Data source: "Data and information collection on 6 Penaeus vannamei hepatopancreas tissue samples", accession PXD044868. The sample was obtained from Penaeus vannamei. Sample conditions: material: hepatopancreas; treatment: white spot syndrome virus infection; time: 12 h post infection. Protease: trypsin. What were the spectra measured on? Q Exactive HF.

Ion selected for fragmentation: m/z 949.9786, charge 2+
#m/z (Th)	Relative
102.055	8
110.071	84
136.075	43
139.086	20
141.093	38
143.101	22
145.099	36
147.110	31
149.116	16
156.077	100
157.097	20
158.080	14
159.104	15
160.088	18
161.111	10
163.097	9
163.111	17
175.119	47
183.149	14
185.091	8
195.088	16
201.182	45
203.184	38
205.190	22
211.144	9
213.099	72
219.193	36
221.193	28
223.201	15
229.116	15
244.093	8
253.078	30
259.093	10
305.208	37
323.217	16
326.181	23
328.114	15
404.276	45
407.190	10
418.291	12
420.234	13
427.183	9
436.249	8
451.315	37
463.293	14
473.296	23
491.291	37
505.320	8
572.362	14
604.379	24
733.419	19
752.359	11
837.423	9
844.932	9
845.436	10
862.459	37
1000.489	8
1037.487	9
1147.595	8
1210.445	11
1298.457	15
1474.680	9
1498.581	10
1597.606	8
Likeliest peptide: (itraq8)-WIEEPTSPDDVLGH (confidence 99%)
PTMs: an iTRAQ 8-plex tag on the N-terminus
Formula: C78[13C]7H127N20[15N]O28
Theoretical neutral mass: 1897.9365 Da
Precursor mass error: +3.3 ppm
Matched intensity: 35%
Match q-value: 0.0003
From protein: Mitochondrial enolase superfamily member 1 (C7M84_016593, A0A3R7PG56)
Species: Penaeus vannamei
Specificity: one end was not made by the enzyme
Annotated peaks: 156.077 = y1+ | 213.099 = y2+ | 326.181 = y3+ | 752.359 = y7+ | 1037.487 = y10+ | 491.291 = b1+ | 604.379 = b2+ | 733.419 = b3+ | 862.459 = b4+ | 1147.595 = b7+ | 1474.680 = b10+ | 195.088 = y2-H2O+ | 463.293 = a1+ | 328.114 = internal PDD | 427.183 = internal PDDV | 102.055 = imm E | 110.071 = imm H